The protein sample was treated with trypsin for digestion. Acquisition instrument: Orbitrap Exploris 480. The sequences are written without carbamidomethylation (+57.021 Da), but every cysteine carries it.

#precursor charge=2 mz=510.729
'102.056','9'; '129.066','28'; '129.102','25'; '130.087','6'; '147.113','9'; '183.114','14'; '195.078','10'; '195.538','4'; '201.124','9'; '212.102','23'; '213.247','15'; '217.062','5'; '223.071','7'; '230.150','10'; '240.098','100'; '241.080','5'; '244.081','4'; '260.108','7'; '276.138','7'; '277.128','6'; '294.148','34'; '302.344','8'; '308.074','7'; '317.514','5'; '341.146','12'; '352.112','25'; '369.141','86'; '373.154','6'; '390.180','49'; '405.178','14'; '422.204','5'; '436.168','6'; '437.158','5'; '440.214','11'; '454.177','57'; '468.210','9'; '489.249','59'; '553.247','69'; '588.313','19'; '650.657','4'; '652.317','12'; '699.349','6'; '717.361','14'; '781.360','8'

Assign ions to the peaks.
ion	m/z
y1+ +K	147.113
y2+ +M(+15.99)	294.148
y3+ +C	454.177
y4+ +V	553.247
y4++	277.128
y5+ +V	652.317
y6+ +E	781.360
b2+ +(-17.03)-QQ	240.098
b3+ +E	369.141
b4+ +V	468.210
y1-H2O+	129.102
y1-NH3+	130.087
y2-CH4SO+	230.150
y2-H2O+	276.138
y3-CH4SO+	390.180
y3-H2O+	436.168
y3-NH3+	437.158
y4-CH4SO+	489.249
y6-CH4SO+	717.361
b2-NH3+	223.071
b3-NH3+	352.112
a2+	212.102
a3+	341.146
a4+	440.214
internal VC	260.108
internal CM(+15.99)	308.074
imm(E)	102.056

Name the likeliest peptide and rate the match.
(-17.03)-QQEVVCM(+15.99)K - 0.99